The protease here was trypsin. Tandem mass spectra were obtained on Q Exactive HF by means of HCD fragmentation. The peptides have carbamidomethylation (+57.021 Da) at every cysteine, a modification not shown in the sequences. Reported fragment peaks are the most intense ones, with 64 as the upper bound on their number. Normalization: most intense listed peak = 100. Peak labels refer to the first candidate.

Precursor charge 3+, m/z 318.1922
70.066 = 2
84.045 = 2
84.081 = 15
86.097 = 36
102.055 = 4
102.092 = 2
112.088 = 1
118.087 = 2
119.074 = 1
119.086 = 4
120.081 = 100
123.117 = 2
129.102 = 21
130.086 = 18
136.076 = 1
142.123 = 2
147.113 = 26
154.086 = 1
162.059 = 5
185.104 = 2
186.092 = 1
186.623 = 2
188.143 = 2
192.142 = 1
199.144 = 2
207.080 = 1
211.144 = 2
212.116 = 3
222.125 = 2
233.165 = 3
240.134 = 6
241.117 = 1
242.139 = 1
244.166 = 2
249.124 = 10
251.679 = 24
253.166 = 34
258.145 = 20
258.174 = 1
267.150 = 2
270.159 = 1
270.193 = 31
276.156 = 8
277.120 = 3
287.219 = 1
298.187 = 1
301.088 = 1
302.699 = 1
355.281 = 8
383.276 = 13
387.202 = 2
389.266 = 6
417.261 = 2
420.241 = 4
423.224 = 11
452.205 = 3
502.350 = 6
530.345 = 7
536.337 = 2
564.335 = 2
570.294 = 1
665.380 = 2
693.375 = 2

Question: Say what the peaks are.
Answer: y(1) at 147.11, y(2) at 276.16, y(3) at 423.22, y(3)++ at 212.12, y(4) at 570.29, y(6)++ at 420.24, b(2) at 270.19, b(3) at 383.28, b(3)++ at 192.14, b(4) at 530.35, y(1)-H2O at 129.10, y(1)-NH3 at 130.09, y(2)-H2O at 258.15, b(2)-NH3 at 253.17, a(3) at 355.28, a(4) at 502.35, FE-CO internal at 249.12, FE internal at 277.12, RLF internal at 417.26, imm. E-H2O at 84.05, imm. K-NH3 at 84.08, imm. L/I at 86.10, imm. E at 102.06, imm. R-NH3 at 112.09, imm. F at 120.08

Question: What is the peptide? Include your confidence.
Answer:
1) LRLFFEK	secure

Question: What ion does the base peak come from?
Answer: The ion observed at m/z 120.081 is imm. F. It represents the immonium ion of phenylalanine.

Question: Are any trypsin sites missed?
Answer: 1 found, after R2.